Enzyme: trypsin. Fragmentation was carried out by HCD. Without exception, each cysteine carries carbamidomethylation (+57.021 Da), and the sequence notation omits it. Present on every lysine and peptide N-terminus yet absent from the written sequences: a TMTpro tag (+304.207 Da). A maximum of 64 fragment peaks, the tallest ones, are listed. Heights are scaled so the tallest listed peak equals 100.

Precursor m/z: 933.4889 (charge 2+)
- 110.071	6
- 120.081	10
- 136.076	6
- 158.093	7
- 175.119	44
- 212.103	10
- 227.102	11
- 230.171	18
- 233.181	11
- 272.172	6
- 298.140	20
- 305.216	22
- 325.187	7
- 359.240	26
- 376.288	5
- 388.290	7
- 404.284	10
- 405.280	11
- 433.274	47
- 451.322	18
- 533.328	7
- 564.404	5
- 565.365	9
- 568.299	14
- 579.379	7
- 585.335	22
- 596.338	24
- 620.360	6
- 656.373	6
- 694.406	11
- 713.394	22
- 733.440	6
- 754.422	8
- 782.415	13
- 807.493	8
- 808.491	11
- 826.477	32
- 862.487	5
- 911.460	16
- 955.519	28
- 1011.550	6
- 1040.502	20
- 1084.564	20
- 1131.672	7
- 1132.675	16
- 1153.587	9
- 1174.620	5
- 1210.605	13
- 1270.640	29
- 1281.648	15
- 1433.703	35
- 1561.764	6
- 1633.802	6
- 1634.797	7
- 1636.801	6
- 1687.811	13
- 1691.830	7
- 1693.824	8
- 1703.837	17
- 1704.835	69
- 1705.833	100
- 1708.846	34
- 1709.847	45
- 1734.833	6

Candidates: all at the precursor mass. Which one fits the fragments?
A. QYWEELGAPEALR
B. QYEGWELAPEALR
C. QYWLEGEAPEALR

Choice A (QYWEELGAPEALR). For the b and y ions, the match counts are 18 for A, 13 for B and 13 for C.

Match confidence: near certain
Peak annotations: 433.274 b1, 175.119 y1, 1433.703 y12, 826.477 y8, 1270.640 y11, 955.519 y9, 359.240 y3, 596.338 b2, 305.216 whole tag, 585.335 y5, 713.394 y7, 1084.564 y10, 1040.502 b5, 298.140 int APE, 911.460 b4, 1281.648 b8, 1210.605 b7, 782.415 b3, 405.280 a1, 227.102 int PE, 1153.587 b6, 754.422 a3, 158.093 y1-17, 656.373 y6, 136.076 Imm-Y